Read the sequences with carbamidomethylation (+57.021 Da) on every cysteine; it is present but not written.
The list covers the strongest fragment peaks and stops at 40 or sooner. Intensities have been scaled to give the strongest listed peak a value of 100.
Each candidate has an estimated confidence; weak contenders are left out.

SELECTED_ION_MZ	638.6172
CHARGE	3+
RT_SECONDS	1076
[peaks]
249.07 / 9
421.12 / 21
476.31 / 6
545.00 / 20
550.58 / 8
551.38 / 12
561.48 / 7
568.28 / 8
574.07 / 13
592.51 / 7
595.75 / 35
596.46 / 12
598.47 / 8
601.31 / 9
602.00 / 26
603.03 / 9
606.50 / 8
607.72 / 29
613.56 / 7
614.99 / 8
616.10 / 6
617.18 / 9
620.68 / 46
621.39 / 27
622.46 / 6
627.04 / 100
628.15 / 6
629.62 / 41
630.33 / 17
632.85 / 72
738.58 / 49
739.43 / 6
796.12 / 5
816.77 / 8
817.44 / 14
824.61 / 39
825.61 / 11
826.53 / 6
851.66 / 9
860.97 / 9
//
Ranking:
#1 EHGDPQEGLHDHLGQSTG (0.90)
Formula: C78H116N26O31
Calculated monoisotopic mass: 1912.8300 Da
Matched intensity: 34%
Bond coverage: 6 of 17
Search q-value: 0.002
Observed mass: 1912.830 Da
Order not shown by the fragments: P5-E7, G8-L9, H10-G18
Annotated peaks: 476.31 -> y9++, 561.48 -> y11++, 738.58 -> y14++, 796.12 -> y15++, 824.61 -> y16++, 595.75 -> y17+++, 249.07 -> b2-H2O, 421.12 -> b4-H2O, 816.77 -> b15-H2O++, 632.85 -> precursor-H2O+++

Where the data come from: The sample: run type: standard; material: synthetic tryptic peptide pool. Instrument: Orbitrap Fusion ETD (fragmentation by CID). Fragment tolerance: 0.5 m/z. Origin: chemical peptide synthesis.